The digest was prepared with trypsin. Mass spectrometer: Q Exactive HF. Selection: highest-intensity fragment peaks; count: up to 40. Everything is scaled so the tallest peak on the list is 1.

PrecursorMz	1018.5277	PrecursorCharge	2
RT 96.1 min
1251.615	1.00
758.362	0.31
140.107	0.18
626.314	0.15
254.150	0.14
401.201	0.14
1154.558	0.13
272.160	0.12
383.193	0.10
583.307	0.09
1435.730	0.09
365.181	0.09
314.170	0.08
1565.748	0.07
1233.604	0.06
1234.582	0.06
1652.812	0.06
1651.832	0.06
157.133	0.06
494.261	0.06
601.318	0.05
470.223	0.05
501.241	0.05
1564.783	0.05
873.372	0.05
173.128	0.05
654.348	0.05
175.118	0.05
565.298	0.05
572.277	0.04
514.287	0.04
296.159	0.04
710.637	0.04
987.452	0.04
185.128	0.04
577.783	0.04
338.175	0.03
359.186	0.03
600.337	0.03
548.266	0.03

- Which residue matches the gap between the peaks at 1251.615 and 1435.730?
  Gap: 184.115 | Match: lysine (K) with propionylation | Residue mass: 184.121

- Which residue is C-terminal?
  Arginine, R.

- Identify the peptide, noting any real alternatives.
  LASLSEK(prop)PPAIDWAYYR
Probability: 0.90
Competing matches: -

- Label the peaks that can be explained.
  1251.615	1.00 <y(10)>
758.362	0.31 <y(5)>
140.107	0.18 <unassigned>
626.314	0.15 <y(10)^2>
254.150	0.14 <b(3)-H2O>
401.201	0.14 <int(SEK(prop))>
1154.558	0.13 <y(9)>
272.160	0.12 <b(3)>
383.193	0.10 <int(SEK(prop)-H2O)>
583.307	0.09 <b(6)-H2O>
1435.730	0.09 <y(11)>
365.181	0.09 <unassigned>
314.170	0.08 <int(EK(prop))>
1565.748	0.07 <unassigned>
1233.604	0.06 <y(10)-H2O>
1234.582	0.06 <y(10)-NH3>
1652.812	0.06 <unassigned>
1651.832	0.06 <unassigned>
157.133	0.06 <a(2)>
494.261	0.06 <int(PPAID)>
601.318	0.05 <b(6)>
470.223	0.05 <unassigned>
501.241	0.05 <y(3)>
1564.783	0.05 <y(12)>
873.372	0.05 <unassigned>
173.128	0.05 <unassigned>
654.348	0.05 <unassigned>
175.118	0.05 <y(1)>
565.298	0.05 <unassigned>
572.277	0.04 <y(4)>
514.287	0.04 <int(LSEK(prop))>
296.159	0.04 <int(EK(prop)-H2O)>
710.637	0.04 <unassigned>
987.452	0.04 <unassigned>
185.128	0.04 <b(2)>
577.783	0.04 <y(9)^2>
338.175	0.03 <unassigned>
359.186	0.03 <unassigned>
600.337	0.03 <unassigned>
548.266	0.03 <unassigned>

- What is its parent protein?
  ATP synthase peripheral stalk subunit d, mitochondrial (Atp5pd, Q9DCX2), residues 42 to 58.

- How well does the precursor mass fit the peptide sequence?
  The expected m/z is 1018.5280, making the error -0.3 ppm.

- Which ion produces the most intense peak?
  The peak at m/z 1251.615 is y(10): the last 10 residues (PPAIDWAYYR), charge 1+.

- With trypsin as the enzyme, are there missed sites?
  None present.